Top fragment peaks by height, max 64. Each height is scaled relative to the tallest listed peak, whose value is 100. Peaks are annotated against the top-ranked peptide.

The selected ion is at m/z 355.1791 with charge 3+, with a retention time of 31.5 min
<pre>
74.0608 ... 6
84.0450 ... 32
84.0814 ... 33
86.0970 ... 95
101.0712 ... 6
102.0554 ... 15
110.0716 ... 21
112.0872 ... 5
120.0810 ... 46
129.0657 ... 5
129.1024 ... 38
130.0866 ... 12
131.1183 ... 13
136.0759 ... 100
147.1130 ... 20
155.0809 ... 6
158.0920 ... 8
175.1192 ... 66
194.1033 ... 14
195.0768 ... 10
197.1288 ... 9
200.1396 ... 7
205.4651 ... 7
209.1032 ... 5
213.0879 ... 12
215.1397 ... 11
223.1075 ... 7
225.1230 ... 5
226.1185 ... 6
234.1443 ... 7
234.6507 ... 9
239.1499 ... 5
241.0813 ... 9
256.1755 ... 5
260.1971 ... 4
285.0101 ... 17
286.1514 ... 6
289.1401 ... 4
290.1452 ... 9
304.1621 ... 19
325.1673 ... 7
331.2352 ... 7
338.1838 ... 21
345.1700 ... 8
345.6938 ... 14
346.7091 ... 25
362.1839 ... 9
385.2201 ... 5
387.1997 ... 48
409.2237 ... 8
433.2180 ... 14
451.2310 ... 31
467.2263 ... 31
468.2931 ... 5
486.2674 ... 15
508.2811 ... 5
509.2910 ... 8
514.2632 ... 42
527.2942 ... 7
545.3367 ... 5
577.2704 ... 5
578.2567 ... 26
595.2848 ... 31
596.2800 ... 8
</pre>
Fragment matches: 147.11 [y1] | 74.06 [y1++] | 486.27 [y4] | 325.17 [y5++] | 155.08 [b2] | 578.26 [b5] | 129.10 [y1-H2O] | 130.09 [y1-NH3] | 290.15 [a3] | 84.05 [Imm-Q-NH3] | 84.08 [Imm-K-NH3] | 101.07 [Imm-Q] | 136.08 [Imm-Y]
Proposed peptides:
  GPYPYNQPK (prob. 0.55)
  anything else (prob. 0.45)
Observed mass: 1062.515 Da

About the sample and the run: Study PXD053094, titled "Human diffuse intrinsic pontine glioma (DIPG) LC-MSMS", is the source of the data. The material is from Homo sapiens. Conditions of this sample: material: anti-Flag immunoprecipitate from whole-cell lysate; extract: Flag affinity pull-down, SDS-PAGE gel bands. The protease used was trypsin. Fragmentation was carried out by HCD, with Q Exactive HF as the instrument.